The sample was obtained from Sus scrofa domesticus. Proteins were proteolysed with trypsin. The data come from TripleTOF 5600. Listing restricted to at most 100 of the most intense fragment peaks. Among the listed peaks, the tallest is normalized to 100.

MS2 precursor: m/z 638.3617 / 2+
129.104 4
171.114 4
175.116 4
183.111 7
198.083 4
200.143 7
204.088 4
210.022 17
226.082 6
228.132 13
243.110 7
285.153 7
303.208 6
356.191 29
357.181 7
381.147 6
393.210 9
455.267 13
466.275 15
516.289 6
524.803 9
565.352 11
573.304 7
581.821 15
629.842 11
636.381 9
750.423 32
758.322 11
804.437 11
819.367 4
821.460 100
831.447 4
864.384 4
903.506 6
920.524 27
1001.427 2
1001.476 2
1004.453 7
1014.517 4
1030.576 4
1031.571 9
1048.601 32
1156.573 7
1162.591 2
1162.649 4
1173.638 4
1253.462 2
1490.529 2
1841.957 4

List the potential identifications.
LNQVANAVYKR
Confidence: near certain, 99%
Alternative assignments: none

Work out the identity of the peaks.
  821.460 y7
  750.423 y6
  1048.601 y9
  356.191 b3
  920.524 y8
  466.275 y3
  581.821 y10^2
  455.267 b4
  228.132 b2
  565.352 y4
  629.842 parent-NH3^2
  804.437 y7-NH3
  636.381 y5
  1031.571 y9-NH3
  524.803 y9^2
  200.143 a2
  243.110 NQ internal
  285.153 VAN internal
  573.304 y10-NH3^2
  903.506 y8-NH3
  303.208 y2
  516.289 y9-NH3^2
  175.116 y1
  1162.649 y10

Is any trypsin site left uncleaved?
1 found, after K10.

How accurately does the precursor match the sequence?
The calculated m/z comes out at 638.3620, for an error of -0.5 ppm.